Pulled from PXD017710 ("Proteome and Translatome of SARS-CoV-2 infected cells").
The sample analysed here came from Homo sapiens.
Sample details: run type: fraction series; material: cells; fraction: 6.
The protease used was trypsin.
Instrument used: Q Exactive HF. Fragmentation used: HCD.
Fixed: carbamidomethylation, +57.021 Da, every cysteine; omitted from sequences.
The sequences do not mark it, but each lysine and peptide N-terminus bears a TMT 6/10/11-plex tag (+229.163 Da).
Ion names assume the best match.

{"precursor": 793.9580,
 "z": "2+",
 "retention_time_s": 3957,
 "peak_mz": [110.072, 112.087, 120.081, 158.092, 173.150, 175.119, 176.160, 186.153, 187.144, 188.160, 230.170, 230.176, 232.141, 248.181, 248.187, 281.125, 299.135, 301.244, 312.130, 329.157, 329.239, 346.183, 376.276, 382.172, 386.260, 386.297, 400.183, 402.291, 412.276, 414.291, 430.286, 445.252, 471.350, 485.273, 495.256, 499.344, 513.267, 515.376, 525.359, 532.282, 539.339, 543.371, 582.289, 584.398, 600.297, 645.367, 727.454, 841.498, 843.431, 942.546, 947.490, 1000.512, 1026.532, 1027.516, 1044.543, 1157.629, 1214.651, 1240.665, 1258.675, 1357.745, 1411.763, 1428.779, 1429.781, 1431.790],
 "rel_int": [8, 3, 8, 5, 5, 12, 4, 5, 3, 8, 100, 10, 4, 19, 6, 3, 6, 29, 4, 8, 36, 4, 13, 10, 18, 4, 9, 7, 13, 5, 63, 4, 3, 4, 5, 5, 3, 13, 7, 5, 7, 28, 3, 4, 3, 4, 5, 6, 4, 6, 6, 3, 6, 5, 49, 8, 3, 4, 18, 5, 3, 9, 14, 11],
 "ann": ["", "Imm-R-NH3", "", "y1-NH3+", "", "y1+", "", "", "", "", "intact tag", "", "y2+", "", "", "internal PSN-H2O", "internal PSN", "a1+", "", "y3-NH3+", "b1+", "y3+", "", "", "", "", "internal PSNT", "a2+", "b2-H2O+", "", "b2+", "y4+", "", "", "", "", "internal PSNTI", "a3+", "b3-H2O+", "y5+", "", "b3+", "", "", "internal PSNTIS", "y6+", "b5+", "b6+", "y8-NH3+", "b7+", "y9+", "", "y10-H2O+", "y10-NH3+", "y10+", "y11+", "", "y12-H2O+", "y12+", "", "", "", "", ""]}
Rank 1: VTIPSNTISVNGR
Conf.: almost certain, 99%
Theoretical neutral mass: 1585.8991 Da; Mass error: +1.5 ppm; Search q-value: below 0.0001; Source protein: Cordon-bleu protein-like 1 (COBLL1, Q53SF7); Stretches of unproven order: none